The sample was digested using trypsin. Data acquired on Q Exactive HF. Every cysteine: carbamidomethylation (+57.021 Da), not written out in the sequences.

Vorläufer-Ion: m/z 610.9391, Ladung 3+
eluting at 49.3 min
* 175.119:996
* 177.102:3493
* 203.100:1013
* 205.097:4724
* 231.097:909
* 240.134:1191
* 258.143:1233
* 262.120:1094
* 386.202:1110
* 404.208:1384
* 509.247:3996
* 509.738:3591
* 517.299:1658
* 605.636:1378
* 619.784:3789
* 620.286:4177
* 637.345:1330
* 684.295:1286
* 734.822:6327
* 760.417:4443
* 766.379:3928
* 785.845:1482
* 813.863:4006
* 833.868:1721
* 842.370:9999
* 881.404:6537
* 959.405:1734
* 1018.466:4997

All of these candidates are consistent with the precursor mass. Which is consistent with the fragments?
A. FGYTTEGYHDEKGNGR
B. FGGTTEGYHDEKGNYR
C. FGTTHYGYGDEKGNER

B

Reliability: near certain
Matched peaks: 175.12 = y1, 177.10 = a2, 203.10 = internal TT, 205.10 = b2, 231.10 = internal TE, 240.13 = internal EK-H2O, 258.14 = internal EK, 262.12 = b3, 509.25 = y4, 509.74 = y8++, 619.78 = y10++, 620.29 = y10++ M+1, 637.35 = y5, 684.30 = y11++, 734.82 = y12++, 766.38 = y6, 813.86 = y14++, 833.87 = y15-NH3++, 842.37 = y15++, 881.40 = y7, 1018.47 = y8